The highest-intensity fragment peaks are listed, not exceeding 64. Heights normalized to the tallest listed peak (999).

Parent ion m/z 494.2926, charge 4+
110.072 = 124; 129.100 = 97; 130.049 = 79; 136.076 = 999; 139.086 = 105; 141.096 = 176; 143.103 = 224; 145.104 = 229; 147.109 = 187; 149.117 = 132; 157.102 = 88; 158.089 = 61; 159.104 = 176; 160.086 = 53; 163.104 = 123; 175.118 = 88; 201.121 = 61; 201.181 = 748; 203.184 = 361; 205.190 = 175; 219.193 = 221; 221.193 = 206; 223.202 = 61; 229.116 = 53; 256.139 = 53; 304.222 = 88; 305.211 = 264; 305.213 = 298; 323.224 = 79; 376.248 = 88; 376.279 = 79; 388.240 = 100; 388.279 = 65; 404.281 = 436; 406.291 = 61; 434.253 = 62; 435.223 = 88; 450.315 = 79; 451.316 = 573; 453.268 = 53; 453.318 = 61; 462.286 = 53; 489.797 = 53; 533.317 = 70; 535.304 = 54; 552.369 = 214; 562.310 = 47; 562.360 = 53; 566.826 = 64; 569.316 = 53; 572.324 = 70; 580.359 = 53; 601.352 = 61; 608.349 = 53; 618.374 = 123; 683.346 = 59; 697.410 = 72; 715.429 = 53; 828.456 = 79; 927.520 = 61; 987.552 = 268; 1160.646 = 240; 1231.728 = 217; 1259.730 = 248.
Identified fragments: 136.08: imm(Y), 305.21: tag ion, 451.32: y1, 453.27: b5^2, 489.80: p-H2O^4, 535.30: b2, 552.37: y2, 572.32: b8-NH3^2, 608.35: a3, 697.41: y3-H2O, 715.43: y3, 1160.65: b8, 1231.73: a9, 1259.73: b9
Rank 1: (+304.21)-TETIRPASVYTK(+304.21)
Probability: 99%
PTMs: an iTRAQ 8-plex tag on the N-terminus and an iTRAQ 8-plex tag on K12 | Chemical formula: C74[13C]14H148N22[15N]2O26 | Precursor error: +0.3 ppm | Matched intensity: 33% | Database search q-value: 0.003 | Neutral mass: 1973.141 Da | Residues the ladder does not order: T1-E2, T3-R5, P6-S8

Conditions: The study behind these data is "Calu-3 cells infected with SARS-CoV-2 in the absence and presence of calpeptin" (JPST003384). Species of origin: Homo sapiens. Sample details: strain: Calu-3; material: cells. Enzyme used for proteolysis: trypsin. Analysis was carried out on TripleTOF 5600.